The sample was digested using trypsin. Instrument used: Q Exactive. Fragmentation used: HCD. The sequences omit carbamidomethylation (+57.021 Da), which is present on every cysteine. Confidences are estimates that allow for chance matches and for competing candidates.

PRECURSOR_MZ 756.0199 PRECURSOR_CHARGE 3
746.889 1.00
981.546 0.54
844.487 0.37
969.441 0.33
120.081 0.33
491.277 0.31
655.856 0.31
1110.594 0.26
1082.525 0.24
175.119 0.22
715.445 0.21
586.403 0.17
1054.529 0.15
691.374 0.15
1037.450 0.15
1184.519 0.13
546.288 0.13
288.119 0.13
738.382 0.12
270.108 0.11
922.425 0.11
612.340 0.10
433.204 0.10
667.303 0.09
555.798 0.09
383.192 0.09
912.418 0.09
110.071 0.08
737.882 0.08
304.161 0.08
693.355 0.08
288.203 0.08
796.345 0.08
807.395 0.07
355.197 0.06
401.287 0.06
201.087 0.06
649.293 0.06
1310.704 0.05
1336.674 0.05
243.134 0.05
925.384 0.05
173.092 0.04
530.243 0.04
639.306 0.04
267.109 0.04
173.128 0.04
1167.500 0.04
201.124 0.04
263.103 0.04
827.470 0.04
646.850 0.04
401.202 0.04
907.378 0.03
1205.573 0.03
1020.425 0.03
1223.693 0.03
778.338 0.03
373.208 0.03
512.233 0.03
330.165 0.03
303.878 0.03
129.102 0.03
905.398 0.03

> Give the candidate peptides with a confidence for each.
(pyro)-QLPFRGDDGIFDDNFIEER
Conf.: 0.99

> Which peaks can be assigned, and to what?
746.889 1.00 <?>
981.546 0.54 <?>
844.487 0.37 <?>
969.441 0.33 <b9>
120.081 0.33 <immonium F>
491.277 0.31 <?>
655.856 0.31 <?>
1110.594 0.26 <?>
1082.525 0.24 <b10>
175.119 0.22 <y1>
715.445 0.21 <?>
586.403 0.17 <?>
1054.529 0.15 <a10>
691.374 0.15 <?>
1037.450 0.15 <y8>
1184.519 0.13 <y9>
546.288 0.13 <y4>
288.119 0.13 <?>
738.382 0.12 <?>
270.108 0.11 <?>
922.425 0.11 <y7>
612.340 0.10 <?>
433.204 0.10 <y3>
667.303 0.09 <?>
555.798 0.09 <?>
383.192 0.09 <?>
912.418 0.09 <b8>
110.071 0.08 <?>
737.882 0.08 <?>
304.161 0.08 <y2>
693.355 0.08 <y5>
288.203 0.08 <?>
796.345 0.08 <?>
807.395 0.07 <y6>
355.197 0.06 <?>
401.287 0.06 <?>
201.087 0.06 <?>
649.293 0.06 <?>
1310.704 0.05 <?>
1336.674 0.05 <?>
243.134 0.05 <?>
925.384 0.05 <?>
173.092 0.04 <?>
530.243 0.04 <?>
639.306 0.04 <?>
267.109 0.04 <?>
173.128 0.04 <?>
1167.500 0.04 <y9-NH3>
201.124 0.04 <?>
263.103 0.04 <?>
827.470 0.04 <?>
646.850 0.04 <?>
401.202 0.04 <?>
907.378 0.03 <?>
1205.573 0.03 <?>
1020.425 0.03 <y8-NH3>
1223.693 0.03 <?>
778.338 0.03 <b14-H2O++>
373.208 0.03 <?>
512.233 0.03 <?>
330.165 0.03 <?>
303.878 0.03 <?>
129.102 0.03 <?>
905.398 0.03 <y7-NH3>

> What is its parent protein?
Sorting nexin-3 (SNX3, O60493), residues 100 to 118.